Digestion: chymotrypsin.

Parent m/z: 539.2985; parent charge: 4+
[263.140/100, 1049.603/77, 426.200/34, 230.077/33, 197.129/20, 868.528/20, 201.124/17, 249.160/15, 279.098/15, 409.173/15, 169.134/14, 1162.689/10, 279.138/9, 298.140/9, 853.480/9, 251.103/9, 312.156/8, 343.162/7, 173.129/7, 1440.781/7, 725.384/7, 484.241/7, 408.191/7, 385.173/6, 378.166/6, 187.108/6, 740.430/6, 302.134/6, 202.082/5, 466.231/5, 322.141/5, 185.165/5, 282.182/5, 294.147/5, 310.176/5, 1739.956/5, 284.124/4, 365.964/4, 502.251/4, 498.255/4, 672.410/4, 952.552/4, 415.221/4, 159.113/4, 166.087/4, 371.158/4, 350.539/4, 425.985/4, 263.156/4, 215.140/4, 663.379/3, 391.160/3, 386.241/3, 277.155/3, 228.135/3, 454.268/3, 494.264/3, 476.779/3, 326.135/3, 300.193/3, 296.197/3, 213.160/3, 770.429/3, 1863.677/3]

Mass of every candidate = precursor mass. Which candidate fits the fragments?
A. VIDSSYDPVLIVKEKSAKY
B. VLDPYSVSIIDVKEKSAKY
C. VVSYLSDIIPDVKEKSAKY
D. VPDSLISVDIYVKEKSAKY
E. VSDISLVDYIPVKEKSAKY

Best fit: E

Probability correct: 0.99
Explained peaks:
310.176: y2
725.384: y6
853.480: y7
952.552: y8
476.779: y8++
1049.603: y9
350.539: y9+++
1162.689: y10
663.379: y11++
1440.781: y12
770.429: y13++
1739.956: y15
187.108: b2
302.134: b3
415.221: b4
502.251: b5
284.124: b3-H2O
484.241: b5-H2O
159.113: a2
282.182: int(SLV-H2O)
300.193: int(SLV)
378.166: int(VDY)
386.241: int(KEK)
454.268: int(PVKE)